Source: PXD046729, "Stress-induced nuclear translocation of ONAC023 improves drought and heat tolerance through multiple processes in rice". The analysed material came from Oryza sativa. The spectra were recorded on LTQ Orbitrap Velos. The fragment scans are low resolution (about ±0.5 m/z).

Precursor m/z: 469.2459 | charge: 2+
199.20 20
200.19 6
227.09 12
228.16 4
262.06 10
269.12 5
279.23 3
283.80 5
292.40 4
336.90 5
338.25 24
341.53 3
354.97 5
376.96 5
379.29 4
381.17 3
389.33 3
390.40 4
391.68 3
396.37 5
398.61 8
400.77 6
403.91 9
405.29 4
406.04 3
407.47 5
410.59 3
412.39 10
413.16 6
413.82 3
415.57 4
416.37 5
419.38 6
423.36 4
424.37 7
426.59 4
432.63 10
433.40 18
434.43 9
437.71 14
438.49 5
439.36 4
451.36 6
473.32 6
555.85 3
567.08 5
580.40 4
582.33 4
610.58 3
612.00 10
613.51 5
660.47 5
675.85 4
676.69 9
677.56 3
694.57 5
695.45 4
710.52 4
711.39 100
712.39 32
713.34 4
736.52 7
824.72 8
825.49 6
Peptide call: LLQNIS(ph)K(ac)
Certainty: 0.80
Ion assignments: a2 = 199.20 | b2 = 227.09 | b3-NH3 = 338.25 | y6-H2O 2+ = 403.91 | b5 = 582.33 | y5-H3PO4 = 613.51 | y5 = 711.39 | y5 isotope = 712.39